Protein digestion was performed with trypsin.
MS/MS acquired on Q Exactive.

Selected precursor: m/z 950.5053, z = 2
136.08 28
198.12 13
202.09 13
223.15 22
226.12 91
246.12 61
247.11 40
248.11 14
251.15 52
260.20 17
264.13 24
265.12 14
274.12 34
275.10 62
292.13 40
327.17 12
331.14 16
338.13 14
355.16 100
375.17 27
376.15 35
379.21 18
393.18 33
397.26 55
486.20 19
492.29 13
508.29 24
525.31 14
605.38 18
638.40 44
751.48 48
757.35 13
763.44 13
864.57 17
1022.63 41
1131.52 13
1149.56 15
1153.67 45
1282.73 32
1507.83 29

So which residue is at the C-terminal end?
Lysine, K.

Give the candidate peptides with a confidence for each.
QYTPQEMSAIILQHLK, confident, 99%

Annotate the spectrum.
- 136.08: Y immonium
- 198.12: internal-PQ-CO
- 223.15: internal-HL-CO
- 226.12: internal-PQ
- 247.11: internal-YT-H2O
- 251.15: internal-HL
- 260.20: y2
- 264.13: a2
- 265.12: internal-YT
- 274.12: b2-H2O
- 275.10: b2-NH3
- 292.13: b2
- 327.17: internal-TPQ
- 355.16: internal-PQE
- 375.17: b3-H2O
- 376.15: b3-NH3
- 379.21: internal-LQH
- 393.18: b3
- 397.26: y3
- 486.20: internal-PQEM
- 492.29: internal-ILQH
- 508.29: y4-NH3
- 525.31: y4
- 638.40: y5
- 751.48: y6
- 864.57: y7
- 1022.63: y9
- 1131.52: b10-H2O
- 1153.67: y10
- 1507.83: y13

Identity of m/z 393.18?
Peak m/z 393.18 -> b3: the first 3 residues (QYT), charge 1+.

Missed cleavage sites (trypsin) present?
No.

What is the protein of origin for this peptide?
Chaperone protein DnaK (dnaK, P05646), residues 83 to 98.

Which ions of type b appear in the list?
b2 and b3.